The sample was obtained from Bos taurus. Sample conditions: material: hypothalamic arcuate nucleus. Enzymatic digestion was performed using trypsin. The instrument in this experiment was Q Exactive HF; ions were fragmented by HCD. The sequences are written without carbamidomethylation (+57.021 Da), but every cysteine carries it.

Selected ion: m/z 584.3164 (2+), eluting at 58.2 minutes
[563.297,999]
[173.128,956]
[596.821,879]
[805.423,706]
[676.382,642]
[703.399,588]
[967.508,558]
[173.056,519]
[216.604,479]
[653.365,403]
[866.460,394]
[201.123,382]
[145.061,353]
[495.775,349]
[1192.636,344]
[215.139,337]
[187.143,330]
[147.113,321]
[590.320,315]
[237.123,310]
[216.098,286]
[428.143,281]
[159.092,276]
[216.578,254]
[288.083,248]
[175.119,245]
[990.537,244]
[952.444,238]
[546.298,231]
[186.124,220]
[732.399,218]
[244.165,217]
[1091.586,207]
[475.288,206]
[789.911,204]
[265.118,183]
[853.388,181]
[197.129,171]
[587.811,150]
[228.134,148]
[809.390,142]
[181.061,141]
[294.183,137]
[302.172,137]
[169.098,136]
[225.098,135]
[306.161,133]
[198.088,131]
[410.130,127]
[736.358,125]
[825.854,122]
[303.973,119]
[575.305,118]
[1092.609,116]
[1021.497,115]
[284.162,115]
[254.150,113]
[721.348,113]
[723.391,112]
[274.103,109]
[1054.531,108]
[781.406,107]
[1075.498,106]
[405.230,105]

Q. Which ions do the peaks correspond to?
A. y1 +K = 147.113, y5 = 475.288, y6 +D = 590.320, y7 +I = 703.399, y8 +Y = 866.460, y9 +T = 967.508, b2 +SL = 201.123, b3 +T = 302.172, b3-H2O = 284.162, a2 = 173.128, SGA-H2O internal = 198.088, SGA internal = 216.098

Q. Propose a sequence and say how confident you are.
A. SLTYIDSGALK
Confidence: almost certain

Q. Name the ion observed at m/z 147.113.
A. m/z 147.113 corresponds to y1, i.e. the last residue (K), charge 1+.